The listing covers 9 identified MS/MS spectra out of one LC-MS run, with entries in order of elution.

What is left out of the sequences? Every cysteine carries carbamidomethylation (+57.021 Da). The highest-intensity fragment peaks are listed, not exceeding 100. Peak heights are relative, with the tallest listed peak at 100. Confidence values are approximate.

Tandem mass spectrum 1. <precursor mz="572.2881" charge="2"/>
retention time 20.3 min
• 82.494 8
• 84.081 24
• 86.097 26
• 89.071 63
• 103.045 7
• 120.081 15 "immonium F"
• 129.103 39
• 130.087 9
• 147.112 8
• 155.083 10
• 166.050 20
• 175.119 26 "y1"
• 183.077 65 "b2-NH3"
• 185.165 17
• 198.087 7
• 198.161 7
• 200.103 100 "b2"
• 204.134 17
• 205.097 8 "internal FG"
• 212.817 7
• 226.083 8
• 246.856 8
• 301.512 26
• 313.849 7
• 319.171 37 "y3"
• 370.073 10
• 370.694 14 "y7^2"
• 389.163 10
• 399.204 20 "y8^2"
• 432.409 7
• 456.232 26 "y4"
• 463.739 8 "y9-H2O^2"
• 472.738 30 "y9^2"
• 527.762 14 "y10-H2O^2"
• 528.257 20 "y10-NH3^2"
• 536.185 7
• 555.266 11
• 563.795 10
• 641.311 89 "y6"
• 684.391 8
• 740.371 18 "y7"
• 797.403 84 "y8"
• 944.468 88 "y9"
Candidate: AQFGVGQHGSR (prob. 0.99)
Chemical formula: C48H74N18O15
Matched intensity: 63%
Backbone bonds with an ion: 7 of 10

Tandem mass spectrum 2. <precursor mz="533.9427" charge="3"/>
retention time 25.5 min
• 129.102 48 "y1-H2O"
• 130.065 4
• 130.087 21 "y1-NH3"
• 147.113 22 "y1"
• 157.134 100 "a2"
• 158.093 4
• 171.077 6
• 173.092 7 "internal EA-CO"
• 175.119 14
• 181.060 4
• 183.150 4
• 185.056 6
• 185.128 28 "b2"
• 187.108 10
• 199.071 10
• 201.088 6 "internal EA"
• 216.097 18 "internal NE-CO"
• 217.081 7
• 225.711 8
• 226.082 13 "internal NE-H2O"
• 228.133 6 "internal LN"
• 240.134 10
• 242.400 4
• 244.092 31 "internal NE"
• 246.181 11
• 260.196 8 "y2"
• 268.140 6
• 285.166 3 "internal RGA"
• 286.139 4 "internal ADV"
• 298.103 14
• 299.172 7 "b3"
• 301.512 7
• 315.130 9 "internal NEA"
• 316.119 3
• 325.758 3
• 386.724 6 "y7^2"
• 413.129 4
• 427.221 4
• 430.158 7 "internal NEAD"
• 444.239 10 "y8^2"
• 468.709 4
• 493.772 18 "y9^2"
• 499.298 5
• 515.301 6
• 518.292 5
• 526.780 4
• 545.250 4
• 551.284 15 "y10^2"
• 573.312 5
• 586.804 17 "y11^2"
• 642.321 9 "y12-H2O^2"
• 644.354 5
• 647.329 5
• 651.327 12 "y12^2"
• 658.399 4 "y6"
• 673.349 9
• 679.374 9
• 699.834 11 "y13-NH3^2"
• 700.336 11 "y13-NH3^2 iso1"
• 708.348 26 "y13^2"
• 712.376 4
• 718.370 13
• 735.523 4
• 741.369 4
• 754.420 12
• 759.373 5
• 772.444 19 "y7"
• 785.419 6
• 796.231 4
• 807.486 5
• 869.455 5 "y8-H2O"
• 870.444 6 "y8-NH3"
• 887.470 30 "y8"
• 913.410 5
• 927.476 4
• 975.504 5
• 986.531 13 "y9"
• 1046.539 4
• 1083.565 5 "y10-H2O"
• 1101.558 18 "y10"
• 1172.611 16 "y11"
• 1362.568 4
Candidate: ALNEADVDNNRGALK (prob. 0.99)
Chemical formula: C65H110N22O25
Matched intensity: 68%
Backbone bonds with an ion: 10 of 14

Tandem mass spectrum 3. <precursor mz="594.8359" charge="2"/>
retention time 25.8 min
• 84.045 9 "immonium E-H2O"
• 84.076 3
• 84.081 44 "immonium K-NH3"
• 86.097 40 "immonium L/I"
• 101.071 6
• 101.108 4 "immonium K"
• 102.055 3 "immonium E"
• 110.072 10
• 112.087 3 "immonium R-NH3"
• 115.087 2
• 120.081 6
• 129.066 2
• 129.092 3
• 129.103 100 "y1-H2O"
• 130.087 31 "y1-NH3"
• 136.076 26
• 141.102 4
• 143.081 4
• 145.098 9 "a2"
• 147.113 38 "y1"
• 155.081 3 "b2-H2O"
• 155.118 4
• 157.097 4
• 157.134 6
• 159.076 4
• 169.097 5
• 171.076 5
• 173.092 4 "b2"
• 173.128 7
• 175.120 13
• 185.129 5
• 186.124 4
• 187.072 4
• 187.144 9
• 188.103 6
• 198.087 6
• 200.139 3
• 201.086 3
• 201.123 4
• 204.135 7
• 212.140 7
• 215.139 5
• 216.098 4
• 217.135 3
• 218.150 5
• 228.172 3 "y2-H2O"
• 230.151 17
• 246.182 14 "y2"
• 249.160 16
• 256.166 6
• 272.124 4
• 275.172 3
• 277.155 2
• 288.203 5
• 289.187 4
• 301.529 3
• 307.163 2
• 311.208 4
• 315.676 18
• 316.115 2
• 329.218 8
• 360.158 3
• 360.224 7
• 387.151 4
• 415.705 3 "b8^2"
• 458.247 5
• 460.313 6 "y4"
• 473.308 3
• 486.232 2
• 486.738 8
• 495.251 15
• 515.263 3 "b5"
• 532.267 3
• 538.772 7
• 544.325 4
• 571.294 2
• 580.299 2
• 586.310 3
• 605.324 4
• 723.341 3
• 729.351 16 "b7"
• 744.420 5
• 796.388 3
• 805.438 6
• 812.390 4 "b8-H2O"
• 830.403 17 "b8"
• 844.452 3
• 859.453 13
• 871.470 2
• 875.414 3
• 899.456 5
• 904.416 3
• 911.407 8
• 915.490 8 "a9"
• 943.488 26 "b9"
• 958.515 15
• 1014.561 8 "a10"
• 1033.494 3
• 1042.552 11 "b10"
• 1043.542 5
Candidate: TAGERVDTLVK (prob. 0.99)
Chemical formula: C50H89N15O18
Matched intensity: 48%
Backbone bonds with an ion: 6 of 10

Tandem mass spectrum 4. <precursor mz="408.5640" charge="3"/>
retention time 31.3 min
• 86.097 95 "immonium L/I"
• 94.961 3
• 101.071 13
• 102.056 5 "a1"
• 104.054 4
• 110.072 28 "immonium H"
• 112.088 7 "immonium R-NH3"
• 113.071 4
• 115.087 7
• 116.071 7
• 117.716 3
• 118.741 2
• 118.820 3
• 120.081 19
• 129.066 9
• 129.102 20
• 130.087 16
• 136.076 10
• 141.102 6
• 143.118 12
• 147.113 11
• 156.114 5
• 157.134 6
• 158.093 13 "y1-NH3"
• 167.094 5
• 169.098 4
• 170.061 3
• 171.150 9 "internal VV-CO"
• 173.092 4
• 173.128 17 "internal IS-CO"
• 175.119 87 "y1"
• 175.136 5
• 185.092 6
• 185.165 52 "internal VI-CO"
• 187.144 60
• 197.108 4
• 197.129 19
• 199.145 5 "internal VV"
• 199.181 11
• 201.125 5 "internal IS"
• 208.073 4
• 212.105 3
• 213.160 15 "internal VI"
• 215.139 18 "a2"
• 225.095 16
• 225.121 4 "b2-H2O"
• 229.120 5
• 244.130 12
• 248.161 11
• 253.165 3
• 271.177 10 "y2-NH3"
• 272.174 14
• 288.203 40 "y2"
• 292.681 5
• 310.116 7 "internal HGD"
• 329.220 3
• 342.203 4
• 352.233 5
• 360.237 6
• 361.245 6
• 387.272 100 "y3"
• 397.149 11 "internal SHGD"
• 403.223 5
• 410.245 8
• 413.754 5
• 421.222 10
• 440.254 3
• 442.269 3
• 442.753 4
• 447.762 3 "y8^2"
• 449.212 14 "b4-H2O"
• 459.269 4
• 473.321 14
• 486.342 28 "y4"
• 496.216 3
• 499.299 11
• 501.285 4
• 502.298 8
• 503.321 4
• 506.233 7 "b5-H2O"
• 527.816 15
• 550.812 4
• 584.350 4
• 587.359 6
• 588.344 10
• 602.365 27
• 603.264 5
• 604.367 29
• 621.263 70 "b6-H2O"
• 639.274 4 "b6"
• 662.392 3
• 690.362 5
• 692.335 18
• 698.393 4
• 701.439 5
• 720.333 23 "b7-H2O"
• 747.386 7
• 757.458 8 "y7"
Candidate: EISHGDVVVIR (prob. 0.99)
Chemical formula: C53H90N16O17
Matched intensity: 53%
Backbone bonds with an ion: 7 of 10

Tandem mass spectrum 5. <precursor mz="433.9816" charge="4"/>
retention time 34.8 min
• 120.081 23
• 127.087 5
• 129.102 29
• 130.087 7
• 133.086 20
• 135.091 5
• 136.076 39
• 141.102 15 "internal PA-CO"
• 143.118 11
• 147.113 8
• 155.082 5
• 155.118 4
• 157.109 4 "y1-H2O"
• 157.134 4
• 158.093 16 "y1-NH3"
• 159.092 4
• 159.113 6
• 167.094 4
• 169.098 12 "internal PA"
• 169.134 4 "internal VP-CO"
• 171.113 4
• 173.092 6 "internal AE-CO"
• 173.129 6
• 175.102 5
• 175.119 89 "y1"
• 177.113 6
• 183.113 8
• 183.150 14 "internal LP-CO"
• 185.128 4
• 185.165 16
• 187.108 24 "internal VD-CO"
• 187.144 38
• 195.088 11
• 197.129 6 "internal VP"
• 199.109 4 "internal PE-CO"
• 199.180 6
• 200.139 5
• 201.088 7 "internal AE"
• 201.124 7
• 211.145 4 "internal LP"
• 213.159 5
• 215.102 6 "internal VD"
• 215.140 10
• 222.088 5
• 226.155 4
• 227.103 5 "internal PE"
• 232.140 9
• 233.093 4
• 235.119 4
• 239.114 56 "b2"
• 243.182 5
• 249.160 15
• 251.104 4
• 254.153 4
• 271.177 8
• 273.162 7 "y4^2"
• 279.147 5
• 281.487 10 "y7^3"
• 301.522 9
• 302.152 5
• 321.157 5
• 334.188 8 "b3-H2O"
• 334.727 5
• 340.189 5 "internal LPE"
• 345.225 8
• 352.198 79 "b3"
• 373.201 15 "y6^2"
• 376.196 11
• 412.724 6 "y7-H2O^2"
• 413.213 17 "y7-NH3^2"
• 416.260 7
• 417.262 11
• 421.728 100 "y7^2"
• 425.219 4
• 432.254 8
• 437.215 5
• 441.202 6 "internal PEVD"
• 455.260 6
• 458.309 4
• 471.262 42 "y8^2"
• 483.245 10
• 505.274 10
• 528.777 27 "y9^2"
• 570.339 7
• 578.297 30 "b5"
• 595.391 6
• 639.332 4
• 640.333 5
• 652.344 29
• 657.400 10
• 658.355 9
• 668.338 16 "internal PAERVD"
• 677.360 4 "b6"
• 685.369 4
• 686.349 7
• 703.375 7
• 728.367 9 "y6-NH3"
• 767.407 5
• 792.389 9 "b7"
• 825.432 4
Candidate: THLPEVDVPAERVDR (prob. 0.99)
Chemical formula: C74H121N23O25
Matched intensity: 53%
Backbone bonds with an ion: 9 of 14

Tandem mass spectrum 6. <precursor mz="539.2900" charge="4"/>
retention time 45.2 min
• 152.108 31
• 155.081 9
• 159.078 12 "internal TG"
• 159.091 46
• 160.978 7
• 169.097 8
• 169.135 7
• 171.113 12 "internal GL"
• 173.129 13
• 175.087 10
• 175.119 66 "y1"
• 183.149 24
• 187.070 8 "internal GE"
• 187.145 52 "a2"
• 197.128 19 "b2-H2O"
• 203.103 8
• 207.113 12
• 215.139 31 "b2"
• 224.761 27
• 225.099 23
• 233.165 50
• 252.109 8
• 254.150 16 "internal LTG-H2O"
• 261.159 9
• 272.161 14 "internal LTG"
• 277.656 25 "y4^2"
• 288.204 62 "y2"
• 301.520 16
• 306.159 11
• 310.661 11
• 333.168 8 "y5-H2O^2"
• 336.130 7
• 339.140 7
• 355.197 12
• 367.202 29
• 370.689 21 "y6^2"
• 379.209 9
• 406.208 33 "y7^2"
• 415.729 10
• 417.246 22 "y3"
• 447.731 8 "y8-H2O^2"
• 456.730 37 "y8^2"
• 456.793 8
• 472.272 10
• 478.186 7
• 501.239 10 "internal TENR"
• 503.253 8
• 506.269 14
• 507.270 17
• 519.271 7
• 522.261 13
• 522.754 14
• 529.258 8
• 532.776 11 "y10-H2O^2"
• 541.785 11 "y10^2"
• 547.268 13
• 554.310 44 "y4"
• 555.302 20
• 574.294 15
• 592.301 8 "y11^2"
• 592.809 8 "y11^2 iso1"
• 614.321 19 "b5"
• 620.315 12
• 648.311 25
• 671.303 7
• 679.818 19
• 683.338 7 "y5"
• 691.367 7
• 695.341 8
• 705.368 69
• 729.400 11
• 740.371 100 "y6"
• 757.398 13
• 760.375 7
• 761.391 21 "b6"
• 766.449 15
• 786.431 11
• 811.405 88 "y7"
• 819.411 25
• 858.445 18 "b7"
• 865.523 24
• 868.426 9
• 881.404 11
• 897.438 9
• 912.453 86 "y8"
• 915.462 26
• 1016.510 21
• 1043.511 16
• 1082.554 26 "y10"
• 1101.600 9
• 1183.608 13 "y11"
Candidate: LTENRFPLTGLTAGEHELR (prob. 0.99)
Chemical formula: C94H152N28O30
Matched intensity: 50%
Backbone bonds with an ion: 14 of 18
Probably mixed in: LFWESHNPTQGFR, 3+, precursor 540.26. Ions: b2 261.159, y3 379.209, y4 507.270, y6 705.368, y7 819.411

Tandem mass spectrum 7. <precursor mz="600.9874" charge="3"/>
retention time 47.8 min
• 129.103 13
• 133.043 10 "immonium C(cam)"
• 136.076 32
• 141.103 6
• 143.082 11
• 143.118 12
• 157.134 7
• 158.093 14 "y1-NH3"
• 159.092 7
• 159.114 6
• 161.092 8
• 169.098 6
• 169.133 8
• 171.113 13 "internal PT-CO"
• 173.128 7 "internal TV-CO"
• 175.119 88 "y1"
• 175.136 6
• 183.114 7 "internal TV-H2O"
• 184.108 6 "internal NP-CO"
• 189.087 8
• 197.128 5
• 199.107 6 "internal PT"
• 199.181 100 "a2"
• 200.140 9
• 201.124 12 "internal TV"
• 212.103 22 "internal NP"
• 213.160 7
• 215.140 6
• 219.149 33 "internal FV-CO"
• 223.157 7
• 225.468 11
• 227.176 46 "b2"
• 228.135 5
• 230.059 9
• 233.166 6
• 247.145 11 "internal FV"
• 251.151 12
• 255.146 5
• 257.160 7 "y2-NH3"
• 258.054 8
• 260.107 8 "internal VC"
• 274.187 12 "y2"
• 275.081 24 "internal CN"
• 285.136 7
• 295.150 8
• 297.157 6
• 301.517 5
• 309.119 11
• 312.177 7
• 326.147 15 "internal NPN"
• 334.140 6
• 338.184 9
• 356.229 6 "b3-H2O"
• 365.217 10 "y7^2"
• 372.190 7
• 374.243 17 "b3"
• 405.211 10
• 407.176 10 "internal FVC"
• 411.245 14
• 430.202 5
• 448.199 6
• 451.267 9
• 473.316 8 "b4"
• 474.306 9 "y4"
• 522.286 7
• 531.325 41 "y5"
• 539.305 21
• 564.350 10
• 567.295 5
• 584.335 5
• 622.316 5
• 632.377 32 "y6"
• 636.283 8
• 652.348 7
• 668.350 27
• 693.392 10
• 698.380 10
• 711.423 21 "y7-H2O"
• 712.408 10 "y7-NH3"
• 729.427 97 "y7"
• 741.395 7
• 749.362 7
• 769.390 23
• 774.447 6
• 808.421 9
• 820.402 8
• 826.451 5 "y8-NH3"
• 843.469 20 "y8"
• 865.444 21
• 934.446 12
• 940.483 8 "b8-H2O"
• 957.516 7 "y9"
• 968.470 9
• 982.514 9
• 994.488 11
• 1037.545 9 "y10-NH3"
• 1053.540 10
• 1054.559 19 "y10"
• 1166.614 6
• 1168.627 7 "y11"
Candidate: LIFVCNPNNPTGTVVR (prob. 0.99)
Chemical formula: C79H129N23O23S
Matched intensity: 57%
Backbone bonds with an ion: 13 of 15

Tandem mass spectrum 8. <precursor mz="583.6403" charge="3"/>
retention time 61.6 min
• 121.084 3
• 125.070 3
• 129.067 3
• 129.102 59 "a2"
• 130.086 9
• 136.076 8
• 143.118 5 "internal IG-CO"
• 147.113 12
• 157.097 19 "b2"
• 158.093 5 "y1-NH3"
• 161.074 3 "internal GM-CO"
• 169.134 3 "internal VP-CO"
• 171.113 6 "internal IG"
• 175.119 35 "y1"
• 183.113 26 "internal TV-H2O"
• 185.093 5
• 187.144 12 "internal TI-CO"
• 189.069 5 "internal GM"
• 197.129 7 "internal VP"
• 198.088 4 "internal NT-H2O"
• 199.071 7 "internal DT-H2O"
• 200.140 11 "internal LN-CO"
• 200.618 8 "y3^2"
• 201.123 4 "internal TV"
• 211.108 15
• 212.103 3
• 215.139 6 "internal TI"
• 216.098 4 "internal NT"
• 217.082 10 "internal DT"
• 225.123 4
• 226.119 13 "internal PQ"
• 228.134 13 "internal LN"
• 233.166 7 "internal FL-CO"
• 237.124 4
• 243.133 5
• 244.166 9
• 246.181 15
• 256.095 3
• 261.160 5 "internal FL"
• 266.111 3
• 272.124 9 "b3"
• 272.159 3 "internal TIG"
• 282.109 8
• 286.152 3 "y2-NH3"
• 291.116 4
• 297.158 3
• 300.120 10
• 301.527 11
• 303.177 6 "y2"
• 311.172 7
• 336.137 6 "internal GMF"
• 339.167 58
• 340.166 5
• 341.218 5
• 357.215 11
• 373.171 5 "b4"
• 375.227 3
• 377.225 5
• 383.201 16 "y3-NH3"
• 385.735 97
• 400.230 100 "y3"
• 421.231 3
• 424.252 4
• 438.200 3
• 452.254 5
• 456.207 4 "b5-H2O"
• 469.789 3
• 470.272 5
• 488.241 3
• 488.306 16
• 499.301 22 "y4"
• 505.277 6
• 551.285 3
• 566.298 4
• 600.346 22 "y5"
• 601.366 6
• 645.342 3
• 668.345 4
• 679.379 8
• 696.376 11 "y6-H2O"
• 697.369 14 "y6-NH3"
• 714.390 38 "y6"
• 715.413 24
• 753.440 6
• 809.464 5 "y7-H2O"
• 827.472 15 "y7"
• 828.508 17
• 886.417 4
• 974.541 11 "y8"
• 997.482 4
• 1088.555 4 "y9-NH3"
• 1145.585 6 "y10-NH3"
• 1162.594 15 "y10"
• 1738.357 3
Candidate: GVDTTIGMFLNTVPQR (prob. 0.99)
Chemical formula: C76H125N21O24S
Matched intensity: 56%
Backbone bonds with an ion: 12 of 15

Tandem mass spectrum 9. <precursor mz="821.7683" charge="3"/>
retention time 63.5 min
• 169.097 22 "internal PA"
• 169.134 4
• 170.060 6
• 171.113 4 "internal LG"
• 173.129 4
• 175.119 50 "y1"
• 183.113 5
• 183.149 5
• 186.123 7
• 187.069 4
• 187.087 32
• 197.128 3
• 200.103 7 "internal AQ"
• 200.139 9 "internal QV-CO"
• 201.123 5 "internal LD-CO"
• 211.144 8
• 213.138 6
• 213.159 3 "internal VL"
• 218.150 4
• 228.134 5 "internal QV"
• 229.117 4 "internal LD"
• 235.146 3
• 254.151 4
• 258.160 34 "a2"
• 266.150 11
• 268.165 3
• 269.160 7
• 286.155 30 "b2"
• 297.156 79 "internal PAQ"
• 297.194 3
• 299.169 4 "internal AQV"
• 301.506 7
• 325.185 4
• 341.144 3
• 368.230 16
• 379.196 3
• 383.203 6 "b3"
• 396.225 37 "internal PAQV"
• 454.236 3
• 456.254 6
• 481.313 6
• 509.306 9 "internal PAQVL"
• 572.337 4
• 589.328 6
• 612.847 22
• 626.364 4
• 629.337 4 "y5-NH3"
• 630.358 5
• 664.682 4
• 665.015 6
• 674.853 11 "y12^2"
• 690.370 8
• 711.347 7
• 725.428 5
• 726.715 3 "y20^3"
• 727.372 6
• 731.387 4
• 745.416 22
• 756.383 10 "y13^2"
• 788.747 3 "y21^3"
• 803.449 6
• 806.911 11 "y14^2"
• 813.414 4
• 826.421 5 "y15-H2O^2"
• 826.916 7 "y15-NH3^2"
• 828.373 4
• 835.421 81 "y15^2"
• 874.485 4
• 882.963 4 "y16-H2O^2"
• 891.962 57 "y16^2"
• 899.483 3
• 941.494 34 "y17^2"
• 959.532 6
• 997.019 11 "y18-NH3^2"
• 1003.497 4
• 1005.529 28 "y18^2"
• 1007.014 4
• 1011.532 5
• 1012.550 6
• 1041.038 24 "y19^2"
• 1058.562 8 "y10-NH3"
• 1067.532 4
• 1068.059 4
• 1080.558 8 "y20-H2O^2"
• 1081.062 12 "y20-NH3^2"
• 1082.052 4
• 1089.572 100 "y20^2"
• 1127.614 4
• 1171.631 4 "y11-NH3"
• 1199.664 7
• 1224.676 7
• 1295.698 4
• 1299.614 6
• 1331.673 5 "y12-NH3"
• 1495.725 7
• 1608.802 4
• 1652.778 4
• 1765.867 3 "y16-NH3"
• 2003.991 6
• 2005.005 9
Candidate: VWPAQVLGTYCLGGTLTSRLDR (prob. 0.90)
Chemical formula: C109H175N31O32S
Matched intensity: 66%
Backbone bonds with an ion: 11 of 21

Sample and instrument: Sample: Streptomyces peucetius subsp. caesius. Protease used: trypsin. How were the spectra acquired? On Q Exactive HF, using HCD.